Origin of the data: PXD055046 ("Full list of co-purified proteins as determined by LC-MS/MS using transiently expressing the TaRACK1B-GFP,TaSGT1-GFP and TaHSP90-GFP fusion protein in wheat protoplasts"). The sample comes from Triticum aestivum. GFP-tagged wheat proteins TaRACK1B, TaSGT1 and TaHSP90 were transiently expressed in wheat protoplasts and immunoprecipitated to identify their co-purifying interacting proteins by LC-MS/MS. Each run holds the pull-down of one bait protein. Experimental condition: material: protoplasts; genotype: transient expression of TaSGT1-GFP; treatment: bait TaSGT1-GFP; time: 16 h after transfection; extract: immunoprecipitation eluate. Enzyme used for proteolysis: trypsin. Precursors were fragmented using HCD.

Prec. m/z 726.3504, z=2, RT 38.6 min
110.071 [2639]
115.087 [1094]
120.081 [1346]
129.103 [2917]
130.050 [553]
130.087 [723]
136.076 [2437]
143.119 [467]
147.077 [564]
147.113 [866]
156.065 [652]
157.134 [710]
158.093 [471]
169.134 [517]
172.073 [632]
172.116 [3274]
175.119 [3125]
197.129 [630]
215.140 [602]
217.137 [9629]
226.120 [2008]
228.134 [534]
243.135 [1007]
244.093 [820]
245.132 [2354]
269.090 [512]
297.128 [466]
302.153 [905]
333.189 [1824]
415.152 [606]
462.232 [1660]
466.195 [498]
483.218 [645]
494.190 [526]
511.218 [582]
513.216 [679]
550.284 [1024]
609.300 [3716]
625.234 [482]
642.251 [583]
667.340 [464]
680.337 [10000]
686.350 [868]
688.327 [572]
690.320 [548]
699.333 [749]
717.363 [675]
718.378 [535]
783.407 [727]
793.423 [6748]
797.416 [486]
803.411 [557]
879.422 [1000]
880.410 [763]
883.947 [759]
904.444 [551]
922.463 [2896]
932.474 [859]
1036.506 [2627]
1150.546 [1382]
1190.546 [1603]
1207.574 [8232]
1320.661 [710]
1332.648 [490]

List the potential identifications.
- MLGNNEIAFESAR, probability 99%

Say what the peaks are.
120.081 imm F, 158.093 y1-NH3, 172.073 internal GN, 175.119 y1, 215.140 internal EI-CO, 217.137 a2, 243.135 internal EI, 244.093 internal NE, 245.132 b2, 302.153 b3, 333.189 y3, 462.232 y4, 513.216 b5-NH3, 609.300 y5, 642.251 b6-NH3, 680.337 y6, 793.423 y7, 922.463 y8, 1036.506 y9, 1150.546 y10, 1190.546 y11-NH3, 1207.574 y11, 1320.661 y12

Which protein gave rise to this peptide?
Malic enzyme (LOC123188587, A0A3B6AWB6), residues 363 to 375.

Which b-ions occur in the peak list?
b2 and b3.

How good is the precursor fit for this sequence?
The error is -0.8 ppm, given a calculated m/z of 726.3510.